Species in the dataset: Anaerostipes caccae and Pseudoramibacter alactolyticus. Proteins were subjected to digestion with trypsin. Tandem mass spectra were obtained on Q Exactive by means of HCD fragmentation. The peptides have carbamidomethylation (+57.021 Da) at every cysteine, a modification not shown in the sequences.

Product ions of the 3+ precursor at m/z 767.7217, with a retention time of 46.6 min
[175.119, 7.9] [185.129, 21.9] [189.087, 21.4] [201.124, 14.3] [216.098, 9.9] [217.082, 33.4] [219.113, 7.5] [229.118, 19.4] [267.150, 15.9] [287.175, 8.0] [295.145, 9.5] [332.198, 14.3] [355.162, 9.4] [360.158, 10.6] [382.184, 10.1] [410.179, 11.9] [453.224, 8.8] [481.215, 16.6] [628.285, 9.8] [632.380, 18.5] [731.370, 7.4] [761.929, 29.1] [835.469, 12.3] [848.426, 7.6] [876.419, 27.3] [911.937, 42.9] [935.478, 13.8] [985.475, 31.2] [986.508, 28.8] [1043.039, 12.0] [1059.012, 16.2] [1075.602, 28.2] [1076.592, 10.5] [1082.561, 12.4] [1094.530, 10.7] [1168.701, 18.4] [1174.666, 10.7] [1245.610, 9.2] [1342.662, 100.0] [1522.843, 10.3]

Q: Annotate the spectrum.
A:
- y1 +R, 175.12
- y6, 632.38
- y9 +STD, 935.48
- y10 +F, 1082.56
- y11 +Y, 1245.61
- y12 +P, 1342.66
- y17 2+, 876.42
- y18 2+ +A, 911.94
- y19 2+ +F, 985.48
- y20 2+ +F, 1059.01
- y21 2+ +A, 1094.53
- b2 +IA, 185.13
- b3 +F, 332.20
- y13-H2O 2+, 731.37
- internal-ST, 189.09
- internal-GGT, 216.10
- internal-TD, 217.08
- internal-AF, 219.11
- internal-FF-CO, 267.15
- internal-FF, 295.15

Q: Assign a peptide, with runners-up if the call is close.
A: IAFFAGGTGHPYFSTDTATALR
Confidence: fairly high, 90%

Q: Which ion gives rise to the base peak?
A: It is y12 at m/z 1342.662: the last 12 residues (PYFSTDTATALR), charge 1+.